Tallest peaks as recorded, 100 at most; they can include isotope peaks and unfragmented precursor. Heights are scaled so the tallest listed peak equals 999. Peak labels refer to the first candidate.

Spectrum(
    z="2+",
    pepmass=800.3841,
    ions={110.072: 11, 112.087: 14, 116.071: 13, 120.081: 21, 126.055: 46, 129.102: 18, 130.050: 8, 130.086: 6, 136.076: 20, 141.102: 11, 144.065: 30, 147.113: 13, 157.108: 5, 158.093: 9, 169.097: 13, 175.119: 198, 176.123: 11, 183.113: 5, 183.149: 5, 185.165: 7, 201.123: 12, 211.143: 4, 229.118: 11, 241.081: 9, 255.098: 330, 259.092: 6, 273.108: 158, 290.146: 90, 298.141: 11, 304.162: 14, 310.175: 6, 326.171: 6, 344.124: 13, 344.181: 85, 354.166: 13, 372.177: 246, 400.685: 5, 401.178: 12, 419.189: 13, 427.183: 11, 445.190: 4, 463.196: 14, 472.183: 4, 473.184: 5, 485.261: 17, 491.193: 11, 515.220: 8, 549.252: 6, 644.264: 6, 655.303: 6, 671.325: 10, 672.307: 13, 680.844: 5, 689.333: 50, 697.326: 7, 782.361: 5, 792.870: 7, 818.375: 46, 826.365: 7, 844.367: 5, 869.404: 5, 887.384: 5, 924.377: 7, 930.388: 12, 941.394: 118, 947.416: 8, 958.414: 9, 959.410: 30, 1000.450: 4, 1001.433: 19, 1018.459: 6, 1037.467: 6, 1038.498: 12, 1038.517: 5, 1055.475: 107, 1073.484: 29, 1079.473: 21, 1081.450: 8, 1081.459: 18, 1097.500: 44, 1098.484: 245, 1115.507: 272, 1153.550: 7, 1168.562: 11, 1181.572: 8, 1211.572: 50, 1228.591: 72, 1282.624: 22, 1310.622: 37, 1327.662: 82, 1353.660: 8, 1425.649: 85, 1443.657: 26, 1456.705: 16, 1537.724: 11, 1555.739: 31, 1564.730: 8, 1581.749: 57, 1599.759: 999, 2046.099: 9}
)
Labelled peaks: 175.119 = y1; 290.146 = y2; 419.189 = y3; 689.333 = y5; 818.375 = y6; 947.416 = y7; 1018.459 = y8; 1115.507 = y9; 1228.591 = y10; 1327.662 = y11; 1456.705 = y12; 144.065 = b1; 273.108 = b2; 372.177 = b3; 485.261 = b4; 1181.572 = b10; 1310.622 = b11; 1425.649 = b12; 157.108 = y1-H2O; 158.093 = y1-NH3; 401.178 = y3-H2O; 671.325 = y5-H2O; 672.307 = y5-NH3; 400.685 = y6-H2O²⁺; 930.388 = y7-NH3; 1000.450 = y8-H2O; 1001.433 = y8-NH3; 1097.500 = y9-H2O; 1098.484 = y9-NH3; 549.252 = y9-H2O²⁺; 1211.572 = y10-NH3; 255.098 = b2-H2O; 354.166 = b3-H2O; 116.071 = a1; 344.181 = a3; 1282.624 = a11; 1599.759 = precursor; 141.102 = int(PA-CO); 169.097 = int(PA); 183.149 = int(LP-CO); 201.123 = int(EV-CO); 211.143 = int(LP); 229.118 = int(EV); 241.081 = int(EE-H2O); 259.092 = int(EE); 298.141 = int(PAE); 427.183 = int(PAEE); 515.220 = int(NRED); 697.326 = int(PAEENR); 112.087 = immonium R-NH3; 176.123 = y1+i
Interpretation: (ac)-TEVLPAEENREDR (almost certain)
Precursor error: +0.0 ppm | Explained intensity: 81% | Bond coverage: 11 of 12 | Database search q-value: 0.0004 | Taxon: Spodoptera frugiperda | Observed mass: 1598.754 Da

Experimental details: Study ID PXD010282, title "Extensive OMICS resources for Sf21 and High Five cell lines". The study covers Spodoptera frugiperda and Trichoplusia ni. Sample details: strain: Sf21; material: cells; extract: tryptic peptides, high pH reversed-phase prefractionated; method: MaxQuant Andromeda peak list, HCD FTMS. The protease here was trypsin. Peaks come from MaxQuant's processed lists, in which most multiply charged fragments are given as 1+.